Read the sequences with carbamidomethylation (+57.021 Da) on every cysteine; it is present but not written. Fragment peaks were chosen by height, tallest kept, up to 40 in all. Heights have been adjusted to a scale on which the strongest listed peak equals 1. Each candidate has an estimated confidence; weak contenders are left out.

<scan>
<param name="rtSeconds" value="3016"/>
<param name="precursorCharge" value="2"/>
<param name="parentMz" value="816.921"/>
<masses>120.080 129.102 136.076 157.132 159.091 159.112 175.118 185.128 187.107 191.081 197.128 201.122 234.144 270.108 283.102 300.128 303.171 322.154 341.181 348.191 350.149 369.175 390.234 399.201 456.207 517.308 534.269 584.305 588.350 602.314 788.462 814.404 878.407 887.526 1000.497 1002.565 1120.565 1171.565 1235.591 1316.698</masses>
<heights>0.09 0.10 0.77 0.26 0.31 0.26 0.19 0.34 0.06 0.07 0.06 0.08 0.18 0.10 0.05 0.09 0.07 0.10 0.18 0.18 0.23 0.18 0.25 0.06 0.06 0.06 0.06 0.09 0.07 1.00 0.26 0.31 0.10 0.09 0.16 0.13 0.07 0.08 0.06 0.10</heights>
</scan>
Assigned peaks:
129.10,y1-H2O
136.08,imm(Y)
157.13,a2
159.09,imm(W)
159.11,internal-VS-CO
185.13,b2
187.11,internal-VS
197.13,internal-VP
234.14,y2
270.11,internal-PDG
300.13,internal-NGQ
322.15,internal-YW-CO
348.19,b3
350.15,internal-YW
369.18,internal-VPDG
390.23,y4
399.20,internal-VNGQ
456.21,internal-PDGVS
534.27,b4
584.31,y6-H2O
602.31,y6
1000.50,y10
Interpretation: ALYWVNGQVPDGVSK 0.99
Modified residues: none; Bonds covered: 7 of 14; From protein: Apolipoprotein B-100 (APOB, P04114); Species: Homo sapiens; Neutral mass: 1631.827 Da; Residues whose order the peaks leave open: A1-L2, N6-V9, P10-D11, G12-V13, S14-K15

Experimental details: The sample under study is from Homo sapiens. Digestion: trypsin. Data were collected on LTQ Orbitrap Velos.